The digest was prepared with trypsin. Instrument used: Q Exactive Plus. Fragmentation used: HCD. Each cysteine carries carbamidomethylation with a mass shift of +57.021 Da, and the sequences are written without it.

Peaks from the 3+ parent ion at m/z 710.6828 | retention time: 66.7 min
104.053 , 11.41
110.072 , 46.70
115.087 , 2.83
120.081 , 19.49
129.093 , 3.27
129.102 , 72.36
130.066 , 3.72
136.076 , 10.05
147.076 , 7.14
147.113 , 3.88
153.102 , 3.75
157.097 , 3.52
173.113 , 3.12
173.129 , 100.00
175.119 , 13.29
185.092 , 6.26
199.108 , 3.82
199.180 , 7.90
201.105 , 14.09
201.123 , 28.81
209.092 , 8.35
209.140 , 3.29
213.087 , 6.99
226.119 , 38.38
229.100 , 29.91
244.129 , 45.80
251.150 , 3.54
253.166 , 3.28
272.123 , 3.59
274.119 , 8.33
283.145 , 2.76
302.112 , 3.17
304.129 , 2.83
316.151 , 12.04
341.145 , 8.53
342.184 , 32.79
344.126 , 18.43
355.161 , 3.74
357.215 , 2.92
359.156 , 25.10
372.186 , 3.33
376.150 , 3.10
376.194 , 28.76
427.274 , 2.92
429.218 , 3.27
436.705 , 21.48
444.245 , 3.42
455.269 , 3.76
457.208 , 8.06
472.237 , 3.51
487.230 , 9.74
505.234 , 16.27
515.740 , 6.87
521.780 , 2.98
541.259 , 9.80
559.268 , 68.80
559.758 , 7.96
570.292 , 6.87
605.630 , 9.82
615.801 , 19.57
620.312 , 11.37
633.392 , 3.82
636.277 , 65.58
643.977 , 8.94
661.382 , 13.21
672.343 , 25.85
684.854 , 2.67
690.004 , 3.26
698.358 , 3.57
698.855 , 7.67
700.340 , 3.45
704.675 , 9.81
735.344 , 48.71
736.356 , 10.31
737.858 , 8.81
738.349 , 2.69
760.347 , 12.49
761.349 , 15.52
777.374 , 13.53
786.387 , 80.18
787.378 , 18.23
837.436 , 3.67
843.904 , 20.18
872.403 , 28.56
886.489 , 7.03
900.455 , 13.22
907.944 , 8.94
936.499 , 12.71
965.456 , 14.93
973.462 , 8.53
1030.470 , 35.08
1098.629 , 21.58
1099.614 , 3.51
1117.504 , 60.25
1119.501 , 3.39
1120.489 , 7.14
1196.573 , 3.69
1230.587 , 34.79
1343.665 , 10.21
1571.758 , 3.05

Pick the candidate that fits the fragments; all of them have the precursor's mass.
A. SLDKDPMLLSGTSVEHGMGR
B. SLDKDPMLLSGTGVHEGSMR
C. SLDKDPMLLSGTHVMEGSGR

C fits best. b and y ions matched to peaks: 24 for A, 24 for B and 29 for C.

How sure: very high, 99%
Ion assignments: imm. M = 104.053, imm. H = 110.072, a2 = 173.129, y1 = 175.119, internal DP-CO = 185.092, internal PM-CO = 201.105, b2 = 201.123, internal DP = 213.087, internal PM = 229.100, internal DK = 244.129, b3 = 316.151, internal PML = 342.184, internal DPM = 344.126, internal LDK = 357.215, internal DKD = 359.156, y4 = 376.194, y8^2 = 436.705, b4 = 444.245, internal PMLL = 455.269, internal DPML = 457.208, internal LDKD = 472.237, y9^2 = 487.230, y5 = 505.234, y10^2 = 515.740, b5-H2O = 541.259, b5 = 559.268, b11-H2O^2 = 570.292, y17^3 = 605.630, y12^2 = 615.801, y6 = 636.277, y18^3 = 643.977, y13^2 = 672.343, b13^2 = 698.358, precursor-H2O^3 = 704.675, y7 = 735.344, y14^2 = 737.858, y15-H2O^2 = 777.374, y15^2 = 786.387, b7 = 787.378, y16^2 = 843.904, y8 = 872.403, b8 = 900.455, y17^2 = 907.944, y18^2 = 965.456, y9 = 973.462, y10 = 1030.470, y11 = 1117.504, y12 = 1230.587, y13 = 1343.665, y15 = 1571.758